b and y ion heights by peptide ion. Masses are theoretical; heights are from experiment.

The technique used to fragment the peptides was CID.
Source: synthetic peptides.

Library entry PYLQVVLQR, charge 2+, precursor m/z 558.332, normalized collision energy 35
175.119 30 y1, 261.123 440 b2,
303.178 120 y2, 371.732 20 y6^2+,
374.207 250 b3, 416.262 360 y3,
428.274 60 y7^2+, 502.266 280 b4,
509.806 70 y8^2+, 515.330 700 y4,
601.334 340 b5, 614.398 550 y5,
700.403 230 b6, 742.457 800 y6,
813.487 90 b7, 855.541 1000 y7,
941.545 60 b8, 1018.604 130 y8

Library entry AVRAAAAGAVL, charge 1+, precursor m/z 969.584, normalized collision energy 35
327.214 167 b3, 398.251 125 b4,
469.288 167 b5, 540.325 167 b6,
611.362 250 b7, 668.384 375 b8,
739.421 958 b9, 799.478 250 y9,
838.489 1000 b10, 898.547 208 y10

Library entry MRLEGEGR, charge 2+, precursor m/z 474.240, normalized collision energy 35
175.119 131 y1, 209.606 12 y4^2+,
232.140 774 y2, 274.127 24 y5^2+,
288.149 167 b2, 330.669 36 y6^2+,
358.673 24 b6^2+, 361.183 71 y3,
387.184 36 b7^2+, 401.233 107 b3,
408.720 83 y7^2+, 418.204 345 y4,
530.276 310 b4, 547.247 179 y5,
587.297 107 b5, 660.331 488 y6,
716.340 1000 b6, 773.361 167 b7,
816.432 24 y7

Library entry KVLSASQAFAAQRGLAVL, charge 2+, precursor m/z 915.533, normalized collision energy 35
341.255 20 b3, 415.292 10 y4,
428.287 10 b4, 472.313 10 y5,
499.324 30 b5, 586.356 20 b6,
622.859 10 y12^2+, 628.414 90 y6,
666.375 10 y13^2+, 679.881 40 b13^2+,
708.391 40 b14^2+, 714.414 60 b7,
756.473 100 y7, 764.933 220 b15^2+,
785.452 120 b8, 800.452 430 b16^2+,
801.952 80 y16^2+, 827.510 160 y8,
849.986 1000 b17^2+, 851.486 180 y17^2+,
898.547 250 y9, 932.520 70 b9,
1003.557 100 b10, 1045.615 150 y10,
1074.594 60 b11, 1116.652 120 y11,
1202.653 70 b12, 1244.711 50 y12,
1331.743 100 y13, 1358.754 30 b13,
1402.780 40 y14, 1489.812 50 y15,
1528.859 10 b15, 1602.896 30 y16

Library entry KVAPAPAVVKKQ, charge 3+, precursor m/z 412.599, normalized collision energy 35
147.076 70 y1, 198.634 40 b4^2+,
228.171 50 b2, 251.671 70 y4^2+,
275.171 60 y2, 282.679 130 b6^2+,
299.208 30 b3, 301.205 160 y5^2+,
318.197 60 b7^2+, 336.724 50 y6^2+,
367.732 70 b8^2+, 385.250 630 y7^2+,
403.266 400 y3, 417.266 20 b9^2+,
420.769 40 y8^2+, 467.298 240 b5,
469.295 860 y9^2+, 481.313 30 b10^2+,
502.335 280 y4, 504.814 830 y10^2+,
545.361 160 b11^2+, 554.348 1000 y11^2+,
564.350 10 b6, 601.403 160 y5,
635.388 110 b7, 672.440 90 y6,
734.456 30 b8, 769.493 110 y7,
833.524 10 b9, 937.583 10 y9,
961.619 20 b10

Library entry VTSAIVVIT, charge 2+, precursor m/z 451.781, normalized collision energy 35
201.123 30 b2, 233.150 70 y2,
332.218 400 y3, 359.193 20 b4,
431.286 320 y4, 472.277 330 b5,
544.370 20 y5, 571.345 1000 b6,
670.413 120 b7, 702.440 20 y7,
783.497 210 b8

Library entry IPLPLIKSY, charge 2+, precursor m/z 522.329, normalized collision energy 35
182.081 30 y1, 211.144 280 b2,
269.113 90 y2, 324.228 240 b3,
360.718 150 y6^2+, 397.208 70 y3,
417.260 250 y7^2+, 421.281 20 b4,
431.792 40 b8^2+, 465.787 530 y8^2+,
510.292 30 y4, 534.365 30 b5,
623.376 40 y5, 647.449 70 b6,
720.429 1000 y6, 775.544 160 b7,
833.513 220 y7, 862.576 10 b8,
930.566 80 y8

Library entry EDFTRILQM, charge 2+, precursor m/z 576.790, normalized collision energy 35
278.117 250 y2, 502.264 1000 b8^2+,
875.462 500 b7, 1003.521 250 b8

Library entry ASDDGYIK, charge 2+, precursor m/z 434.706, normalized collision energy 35
147.113 70 y1, 159.076 220 b2,
260.197 40 y2, 274.103 40 b3,
355.671 40 y6^2+, 389.130 50 b4,
399.187 100 y7^2+, 423.260 20 y3,
480.282 110 y4, 595.309 150 y5,
609.215 40 b6, 710.336 1000 y6,
722.299 80 b7, 797.368 190 y7

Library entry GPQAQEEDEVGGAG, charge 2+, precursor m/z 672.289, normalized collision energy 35
261.119 369 y4, 354.177 105 b4,
360.188 211 y5, 482.236 895 b5,
489.230 105 y6, 604.257 474 y7,
611.278 316 b6, 733.300 211 y8,
740.321 369 b7, 855.348 105 b8,
862.342 895 y9, 984.391 369 b9,
990.401 211 y10, 1061.438 105 y11,
1083.459 1000 b10, 1140.480 211 b11,
1197.502 158 b12

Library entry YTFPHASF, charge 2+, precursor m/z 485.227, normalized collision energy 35
166.086 110 y1, 253.118 40 y2,
265.118 420 b2, 324.155 20 y3,
353.171 110 y6^2+, 402.687 120 b7^2+,
403.695 30 y7^2+, 412.187 20 b3,
461.214 110 y4, 558.267 340 y5,
646.298 30 b5, 705.336 1000 y6,
717.336 50 b6, 804.367 170 b7,
806.383 120 y7

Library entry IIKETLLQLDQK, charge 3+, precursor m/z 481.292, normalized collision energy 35
227.175 140 b2, 242.660 50 b4^2+,
252.145 10 y4^2+, 275.171 170 y2,
316.174 120 y5^2+, 349.726 70 b6^2+,
355.270 40 b3, 372.716 270 y6^2+,
390.198 210 y3, 406.268 270 b7^2+,
429.258 20 y7^2+, 470.297 320 b8^2+,
503.282 550 y4, 526.839 90 b9^2+,
584.353 230 b10^2+, 585.361 140 b5,
608.351 1000 y10^2+, 631.341 650 y5,
648.382 50 b11^2+, 664.893 180 y11^2+,
698.445 410 b6, 744.425 120 y6,
811.529 150 b7, 939.587 40 b8

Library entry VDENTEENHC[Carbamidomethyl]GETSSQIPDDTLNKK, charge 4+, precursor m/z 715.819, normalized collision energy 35
215.103 40 b2, 302.195 20 y5^2+,
344.145 30 b3, 359.708 20 y6^2+,
458.188 20 b4, 522.290 40 y9^2+,
559.236 20 b5, 586.320 10 y10^2+,
598.284 20 y16^3+, 603.382 50 y5,
629.836 40 y11^2+, 643.241 20 b11^2+,
673.352 60 y12^2+, 681.985 190 y18^3+,
688.278 30 b6, 723.875 30 y13^2+,
724.999 60 y19^3+, 758.286 20 b13^2+,
768.013 170 y20^3+, 788.397 20 y14^2+,
801.802 420 b14^2+, 816.907 50 y15^2+,
817.321 50 b7, 833.436 100 y7,
839.710 400 y22^3+, 845.318 20 b15^2+,
882.724 1000 y23^3+, 896.923 50 y16^2+,
905.388 10 b24^3+, 909.348 200 b16^2+,
921.067 640 y24^3+, 930.489 440 y8,
931.364 230 b8, 965.890 30 b17^2+,
1014.416 10 b18^2+, 1022.474 20 y18^2+,
1043.573 20 y9

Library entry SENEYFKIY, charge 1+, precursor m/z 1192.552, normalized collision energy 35
423.260 30 y3, 460.167 20 b4,
570.329 50 y4, 623.231 50 b5,
733.392 20 y5, 770.299 130 b6,
898.394 80 b7, 976.477 50 y7,
1011.478 1000 b8